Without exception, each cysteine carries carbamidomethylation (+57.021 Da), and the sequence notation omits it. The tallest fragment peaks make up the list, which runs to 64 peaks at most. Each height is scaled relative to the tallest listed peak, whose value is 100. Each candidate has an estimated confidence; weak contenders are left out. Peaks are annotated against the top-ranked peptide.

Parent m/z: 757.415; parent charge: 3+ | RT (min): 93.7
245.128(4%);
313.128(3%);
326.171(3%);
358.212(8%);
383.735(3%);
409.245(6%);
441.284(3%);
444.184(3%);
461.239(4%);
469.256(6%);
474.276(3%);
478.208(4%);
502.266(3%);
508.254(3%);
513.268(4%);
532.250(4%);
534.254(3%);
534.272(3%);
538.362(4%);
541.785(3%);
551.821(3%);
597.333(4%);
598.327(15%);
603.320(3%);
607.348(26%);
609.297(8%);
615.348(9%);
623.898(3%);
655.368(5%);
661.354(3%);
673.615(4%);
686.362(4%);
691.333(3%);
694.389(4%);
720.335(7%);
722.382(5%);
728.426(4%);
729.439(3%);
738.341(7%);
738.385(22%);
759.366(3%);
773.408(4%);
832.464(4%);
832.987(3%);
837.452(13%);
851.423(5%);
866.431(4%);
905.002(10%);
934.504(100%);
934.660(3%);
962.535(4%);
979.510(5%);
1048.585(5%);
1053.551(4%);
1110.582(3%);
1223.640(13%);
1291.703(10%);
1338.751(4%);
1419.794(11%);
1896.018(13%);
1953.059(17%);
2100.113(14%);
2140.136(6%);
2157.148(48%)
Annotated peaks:
PF internal: 245.128
PFI internal: 358.212
y3: 409.245
PTYV internal: 461.239
EKPF internal: 502.266
b11-H2O^2: 603.320
y5: 607.348
b6: 609.297
a7: 694.389
b7: 722.382
y6: 738.385
b15^2: 832.464
y7: 837.452
b8: 851.423
y15^2: 905.002
y8: 934.504
b9: 979.510
b19-H2O^2: 1053.551
b11: 1223.640
y11: 1291.703
y12: 1419.794
y16: 1896.018
y17: 1953.059
y18: 2100.113
y19-NH3: 2140.136
y19: 2157.148
Candidates, best first: {"IGFGSFLEKPFIPVMPTYVK": 0.99}
PTMs: none
Formula: C112H168N22O26S
Theoretical neutral mass: 2269.2221 Da
Intensity explained: 70%
Cleavages seen: 15 of 19
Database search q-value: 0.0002

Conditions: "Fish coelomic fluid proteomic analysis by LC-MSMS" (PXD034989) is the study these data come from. The sample was digested using trypsin. MS/MS acquired on timsTOF Pro.